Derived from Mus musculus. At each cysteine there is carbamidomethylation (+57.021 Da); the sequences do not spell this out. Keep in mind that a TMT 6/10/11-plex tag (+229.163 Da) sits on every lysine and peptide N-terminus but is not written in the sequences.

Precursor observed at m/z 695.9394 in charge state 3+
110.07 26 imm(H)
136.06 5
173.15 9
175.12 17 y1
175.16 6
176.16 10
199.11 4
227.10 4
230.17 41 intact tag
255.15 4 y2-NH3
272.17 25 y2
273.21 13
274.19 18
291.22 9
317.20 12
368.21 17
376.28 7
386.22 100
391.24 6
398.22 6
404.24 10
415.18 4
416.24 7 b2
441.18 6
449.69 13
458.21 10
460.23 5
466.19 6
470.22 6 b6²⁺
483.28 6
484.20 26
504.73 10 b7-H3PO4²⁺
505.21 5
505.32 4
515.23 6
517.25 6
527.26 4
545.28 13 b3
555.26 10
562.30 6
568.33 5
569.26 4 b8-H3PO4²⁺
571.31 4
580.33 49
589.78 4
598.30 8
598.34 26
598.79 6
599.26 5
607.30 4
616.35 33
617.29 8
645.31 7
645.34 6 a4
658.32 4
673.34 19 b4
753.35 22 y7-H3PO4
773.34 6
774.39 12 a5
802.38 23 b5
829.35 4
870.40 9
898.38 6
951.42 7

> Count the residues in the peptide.
The peptide has 15 residues.

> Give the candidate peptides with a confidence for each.
GEEQEHS[+79.9663]EPEEGS[+79.9663]PR
Certainty: secure

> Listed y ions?
y1 and y2.

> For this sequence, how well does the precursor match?
The calculated m/z is 695.9382, so the error is +1.7 ppm.

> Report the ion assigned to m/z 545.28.
m/z 545.28 corresponds to b3, i.e. the first 3 residues (GEE), charge 1+.

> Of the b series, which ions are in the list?
b2, b3, b4, b5 and b6.